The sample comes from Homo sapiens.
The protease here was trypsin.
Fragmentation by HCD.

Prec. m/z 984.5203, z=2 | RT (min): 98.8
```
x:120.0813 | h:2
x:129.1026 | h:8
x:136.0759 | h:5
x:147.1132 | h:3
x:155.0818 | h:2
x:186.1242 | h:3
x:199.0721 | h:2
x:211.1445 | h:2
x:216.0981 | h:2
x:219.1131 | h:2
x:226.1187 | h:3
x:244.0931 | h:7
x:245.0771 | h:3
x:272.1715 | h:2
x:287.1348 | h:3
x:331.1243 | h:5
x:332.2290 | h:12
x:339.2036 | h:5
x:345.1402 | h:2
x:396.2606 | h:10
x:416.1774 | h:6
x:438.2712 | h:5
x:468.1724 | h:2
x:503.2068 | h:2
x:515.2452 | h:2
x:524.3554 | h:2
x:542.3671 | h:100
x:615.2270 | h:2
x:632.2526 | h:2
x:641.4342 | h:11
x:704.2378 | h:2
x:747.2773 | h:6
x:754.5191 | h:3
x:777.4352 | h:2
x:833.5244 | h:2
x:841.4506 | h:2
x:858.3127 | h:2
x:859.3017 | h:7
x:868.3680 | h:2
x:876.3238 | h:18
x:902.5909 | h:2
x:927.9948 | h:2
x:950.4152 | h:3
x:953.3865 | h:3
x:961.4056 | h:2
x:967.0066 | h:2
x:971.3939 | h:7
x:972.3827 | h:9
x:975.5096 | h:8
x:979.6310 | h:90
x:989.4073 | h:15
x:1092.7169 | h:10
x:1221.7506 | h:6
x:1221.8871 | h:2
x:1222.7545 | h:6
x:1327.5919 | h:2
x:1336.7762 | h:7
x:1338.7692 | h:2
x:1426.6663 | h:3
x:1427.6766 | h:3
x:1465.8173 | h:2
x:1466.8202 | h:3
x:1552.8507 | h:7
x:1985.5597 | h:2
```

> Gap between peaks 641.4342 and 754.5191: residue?
The peaks are 113.0849 apart, matching leucine or isoleucine (L/I) with residue mass 113.0841.

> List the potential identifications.
ATNESEDEIPQLVPIGKK
Assignment confidence: 99%
Next best: none in contention

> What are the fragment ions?
y1 147.1132
y3 332.2290
y5 542.3671
y6 641.4342
y7 754.5191
y9 979.6310
y10 1092.7169
y11 1221.7506
y12 1336.7762
y13 1465.8173
y14 1552.8507
y15^2 841.4506
b3 287.1348
b4 416.1774
b5 503.2068
b6 632.2526
b7 747.2773
b8 876.3238
b9 989.4073
b12 1327.5919
b13 1426.6663
y1-H2O 129.1026
b2-H2O 155.0818
b6-NH3 615.2270
b8-H2O 858.3127
b8-NH3 859.3017
b9-H2O 971.3939
b9-NH3 972.3827
a9 961.4056
precursor-H2O^2 975.5096
int GK 186.1242
int IP 211.1445
int TN 216.0981
int PQ 226.1187
int NE 244.0931
int ED 245.0771
int NES 331.1243
int IPQ 339.2036
int TNE 345.1402
int PIGK 396.2606
int PQLV 438.2712
y11 M+1 1222.7545
b13 M+1 1427.6766
y13 M+1 1466.8202